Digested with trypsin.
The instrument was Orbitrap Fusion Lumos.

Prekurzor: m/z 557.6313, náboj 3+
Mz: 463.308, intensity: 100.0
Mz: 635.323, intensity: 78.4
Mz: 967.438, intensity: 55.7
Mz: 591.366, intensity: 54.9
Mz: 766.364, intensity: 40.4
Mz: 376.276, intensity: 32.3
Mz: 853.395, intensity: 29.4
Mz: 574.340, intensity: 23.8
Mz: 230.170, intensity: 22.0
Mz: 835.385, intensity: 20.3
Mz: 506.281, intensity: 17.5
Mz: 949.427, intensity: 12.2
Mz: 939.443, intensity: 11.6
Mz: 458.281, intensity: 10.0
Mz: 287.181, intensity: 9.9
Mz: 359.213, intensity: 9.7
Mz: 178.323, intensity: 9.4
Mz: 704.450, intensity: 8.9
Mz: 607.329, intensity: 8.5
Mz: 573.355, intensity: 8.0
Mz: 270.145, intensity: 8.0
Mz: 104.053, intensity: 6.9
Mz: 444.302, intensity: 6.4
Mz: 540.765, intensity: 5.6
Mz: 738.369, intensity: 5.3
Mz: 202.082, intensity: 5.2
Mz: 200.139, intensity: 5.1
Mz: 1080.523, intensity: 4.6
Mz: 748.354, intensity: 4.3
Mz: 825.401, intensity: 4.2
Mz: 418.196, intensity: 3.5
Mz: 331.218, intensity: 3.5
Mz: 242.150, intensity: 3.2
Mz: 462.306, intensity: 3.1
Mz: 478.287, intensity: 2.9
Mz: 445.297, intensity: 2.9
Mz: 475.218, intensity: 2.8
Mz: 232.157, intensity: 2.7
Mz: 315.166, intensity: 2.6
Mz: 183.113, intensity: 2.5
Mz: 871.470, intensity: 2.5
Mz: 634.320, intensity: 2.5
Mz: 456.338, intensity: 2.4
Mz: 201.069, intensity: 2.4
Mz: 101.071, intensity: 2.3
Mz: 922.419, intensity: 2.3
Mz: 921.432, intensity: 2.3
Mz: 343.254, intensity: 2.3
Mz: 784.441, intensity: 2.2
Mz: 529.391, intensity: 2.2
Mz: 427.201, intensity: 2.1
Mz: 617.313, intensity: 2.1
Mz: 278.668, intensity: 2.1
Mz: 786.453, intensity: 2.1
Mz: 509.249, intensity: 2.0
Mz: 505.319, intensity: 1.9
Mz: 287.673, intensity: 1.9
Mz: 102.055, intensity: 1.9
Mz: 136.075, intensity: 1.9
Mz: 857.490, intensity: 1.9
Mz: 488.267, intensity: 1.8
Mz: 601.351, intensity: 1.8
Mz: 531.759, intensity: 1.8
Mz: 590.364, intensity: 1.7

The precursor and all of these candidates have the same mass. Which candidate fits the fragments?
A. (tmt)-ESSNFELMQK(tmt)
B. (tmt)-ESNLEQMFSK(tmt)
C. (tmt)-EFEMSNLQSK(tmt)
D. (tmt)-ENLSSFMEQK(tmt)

Candidate C: (tmt)-EFEMSNLQSK(tmt).

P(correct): 99%
Fragment annotation:
| m/z | ion |
|---|---|
| 101.071 | imm(Q) |
| 102.055 | imm(E) |
| 104.053 | imm(M) |
| 202.082 | int. SN |
| 230.170 | intact tag |
| 232.157 | y2(2+) |
| 242.150 | int. LQ |
| 287.181 | y3-H2O(2+) |
| 287.673 | y3-NH3(2+) |
| 315.166 | int. SNL |
| 331.218 | a1 |
| 359.213 | b1 |
| 376.276 | y1 |
| 445.297 | y2-H2O |
| 463.308 | y2 |
| 478.287 | a2 |
| 488.267 | b2-H2O |
| 506.281 | b2 |
| 573.355 | y3-H2O |
| 574.340 | y3-NH3 |
| 591.366 | y3 |
| 607.329 | a3 |
| 617.313 | b3-H2O |
| 635.323 | b3 |
| 704.450 | y4 |
| 738.369 | a4 |
| 748.354 | b4-H2O |
| 766.364 | b4 |
| 825.401 | a5 |
| 835.385 | b5-H2O |
| 853.395 | b5 |
| 939.443 | a6 |
| 949.427 | b6-H2O |
| 967.438 | b6 |
| 1080.523 | b7 |